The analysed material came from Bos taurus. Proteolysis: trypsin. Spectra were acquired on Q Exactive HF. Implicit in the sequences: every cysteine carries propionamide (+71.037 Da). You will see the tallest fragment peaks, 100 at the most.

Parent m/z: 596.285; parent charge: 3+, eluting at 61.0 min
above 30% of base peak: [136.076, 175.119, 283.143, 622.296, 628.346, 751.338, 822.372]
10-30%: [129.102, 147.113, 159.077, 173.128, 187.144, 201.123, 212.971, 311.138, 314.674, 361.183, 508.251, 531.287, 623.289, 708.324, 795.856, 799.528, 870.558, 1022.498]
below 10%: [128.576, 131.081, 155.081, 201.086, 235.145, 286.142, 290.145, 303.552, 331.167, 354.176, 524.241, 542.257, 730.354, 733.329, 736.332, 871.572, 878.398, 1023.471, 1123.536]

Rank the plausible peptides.
FYPGQATSLAENFADR - 0.99

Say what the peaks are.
{"136.08": "imm. Y", "155.08": "PG internal", "173.13": "SL-CO internal", "175.12": "y1", "201.09": "AE internal", "201.12": "SL internal", "283.14": "a2", "290.15": "y2", "311.14": "b2", "354.18": "PGQA internal", "361.18": "y3", "508.25": "y4", "542.26": "PGQATS internal", "622.30": "y5", "733.33": "y6-H2O", "751.34": "y6", "822.37": "y7", "1022.50": "y9", "1123.54": "y10"}